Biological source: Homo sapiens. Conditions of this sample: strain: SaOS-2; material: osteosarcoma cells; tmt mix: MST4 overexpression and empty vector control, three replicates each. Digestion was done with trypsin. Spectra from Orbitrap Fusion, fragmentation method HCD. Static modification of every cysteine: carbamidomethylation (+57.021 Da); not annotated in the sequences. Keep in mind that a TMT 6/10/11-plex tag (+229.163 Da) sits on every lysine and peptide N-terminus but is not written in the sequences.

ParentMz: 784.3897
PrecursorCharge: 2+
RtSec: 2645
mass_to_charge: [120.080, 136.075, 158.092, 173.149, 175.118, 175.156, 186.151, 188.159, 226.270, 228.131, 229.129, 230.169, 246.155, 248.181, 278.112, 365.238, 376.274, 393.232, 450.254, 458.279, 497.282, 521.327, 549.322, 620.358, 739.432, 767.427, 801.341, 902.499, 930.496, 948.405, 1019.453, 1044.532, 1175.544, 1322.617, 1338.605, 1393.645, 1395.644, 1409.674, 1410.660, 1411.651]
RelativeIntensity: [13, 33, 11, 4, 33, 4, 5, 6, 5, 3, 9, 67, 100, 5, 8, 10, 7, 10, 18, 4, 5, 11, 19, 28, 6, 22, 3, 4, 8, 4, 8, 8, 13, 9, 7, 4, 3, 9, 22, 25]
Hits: {"YGVAFYNYDAR": 0.99}
Mods: only the fixed ones; Elemental formula: C71[13C]4H103N16[15N]O20; Mass error: -1.4 ppm; Share of listed intensity explained: 79%; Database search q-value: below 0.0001; Protein's organism: Homo sapiens; Measured neutral mass: 1566.765 Da
Identified fragments: 175.118 is y_1; 246.155 is y_2; 1019.453 is y_8; 1175.544 is y_10; 393.232 is b_1; 450.254 is b_2; 549.322 is b_3; 620.358 is b_4; 767.427 is b_5; 930.496 is b_6; 1044.532 is b_7; 1322.617 is b_9; 1393.645 is b_10; 158.092 is y_1-NH3; 229.129 is y_2-NH3; 365.238 is a_1; 521.327 is a_3; 739.432 is a_5; 902.499 is a_6; 278.112 is internal YN; 120.080 is F immonium; 136.075 is Y immonium; 230.169 is intact tag